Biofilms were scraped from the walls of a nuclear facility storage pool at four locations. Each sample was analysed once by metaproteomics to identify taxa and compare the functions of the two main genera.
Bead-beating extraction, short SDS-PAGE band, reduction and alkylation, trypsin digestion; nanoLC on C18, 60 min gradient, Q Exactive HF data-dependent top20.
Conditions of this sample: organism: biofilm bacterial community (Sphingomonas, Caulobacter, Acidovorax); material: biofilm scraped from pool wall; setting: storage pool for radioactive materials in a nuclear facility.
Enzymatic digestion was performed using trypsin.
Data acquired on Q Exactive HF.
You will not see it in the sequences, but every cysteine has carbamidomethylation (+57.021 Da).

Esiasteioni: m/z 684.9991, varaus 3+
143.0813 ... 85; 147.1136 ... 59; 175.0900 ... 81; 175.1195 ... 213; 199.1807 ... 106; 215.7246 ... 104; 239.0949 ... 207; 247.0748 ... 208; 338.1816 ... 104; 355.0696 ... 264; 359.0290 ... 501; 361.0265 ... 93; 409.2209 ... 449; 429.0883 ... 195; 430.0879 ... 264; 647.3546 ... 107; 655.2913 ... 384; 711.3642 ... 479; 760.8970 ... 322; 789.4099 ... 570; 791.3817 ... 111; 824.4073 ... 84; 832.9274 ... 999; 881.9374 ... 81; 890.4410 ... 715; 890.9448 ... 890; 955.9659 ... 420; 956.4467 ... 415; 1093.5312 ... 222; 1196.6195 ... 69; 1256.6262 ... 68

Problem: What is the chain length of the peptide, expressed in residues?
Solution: 19 residues.

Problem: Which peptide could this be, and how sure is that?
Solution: AAMDSGVATRPILDMDAYR
P(correct): 99%

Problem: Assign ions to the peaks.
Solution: 143.0813 -> b_2, 175.1195 -> y_1, 247.0748 -> internal MD, 338.1816 -> y_2, 409.2209 -> y_3, 655.2913 -> y_5, 711.3642 -> y_12++, 760.8970 -> y_13++, 789.4099 -> y_14++, 824.4073 -> y_15-NH3++, 832.9274 -> y_15++, 881.9374 -> y_16-NH3++, 890.4410 -> y_16++, 890.9448 -> y_16++ isotope, 955.9659 -> y_17++, 1093.5312 -> y_9

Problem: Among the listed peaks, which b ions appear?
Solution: b2.

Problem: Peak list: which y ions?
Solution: y1, y2, y3, y5, y9, y12, y13, y14, y15, y16 and y17.